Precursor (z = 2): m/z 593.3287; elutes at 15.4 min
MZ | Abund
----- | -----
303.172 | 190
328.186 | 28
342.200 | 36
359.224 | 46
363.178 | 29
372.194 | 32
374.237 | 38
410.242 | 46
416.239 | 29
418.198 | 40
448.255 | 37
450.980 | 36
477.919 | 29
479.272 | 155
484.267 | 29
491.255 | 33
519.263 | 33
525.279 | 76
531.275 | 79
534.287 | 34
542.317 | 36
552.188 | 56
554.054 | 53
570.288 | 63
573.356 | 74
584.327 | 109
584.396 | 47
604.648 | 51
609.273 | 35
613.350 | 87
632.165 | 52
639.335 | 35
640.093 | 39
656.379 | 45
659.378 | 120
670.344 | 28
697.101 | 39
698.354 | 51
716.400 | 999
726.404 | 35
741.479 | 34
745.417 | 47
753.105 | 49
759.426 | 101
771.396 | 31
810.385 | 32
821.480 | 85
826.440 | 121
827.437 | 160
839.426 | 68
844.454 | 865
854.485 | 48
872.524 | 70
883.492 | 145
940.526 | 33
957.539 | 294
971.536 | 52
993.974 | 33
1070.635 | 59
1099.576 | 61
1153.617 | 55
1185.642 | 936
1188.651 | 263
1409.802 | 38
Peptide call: DIIQGKLDQR [99%]
Modifications: none
Monoisotopic mass: 1184.6513 Da
Error: -7.2 ppm
Intensity explained: 64%
Bond coverage: 8 of 9
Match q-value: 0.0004
Labelled peaks: 303.17 is y2 +QR; 418.20 is y3 +D; 531.28 is y4 +L; 659.38 is y5 +K; 716.40 is y6 +G; 844.45 is y7 +Q; 957.54 is y8 +I; 479.27 is y8++; 1070.64 is y9 +I; 342.20 is b3 +DII; 328.19 is b6++ +QGK; 883.49 is b8 +LD; 826.44 is y7-H2O; 827.44 is y7-NH3; 940.53 is y8-NH3; 584.33 is prec-H2O++; 1185.64 is prec

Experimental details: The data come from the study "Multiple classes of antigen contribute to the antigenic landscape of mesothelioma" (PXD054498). The sample analysed here came from Homo sapiens. Sample conditions: material: pleural effusion cells; clinical group: epithelioid malignant pleural mesothelioma; extract: HLA class I peptides (W6/32 immunoprecipitation). A protease was not used on the sample before the peptides were measured. What were the spectra measured on? Bruker Daltonics timsTOF series.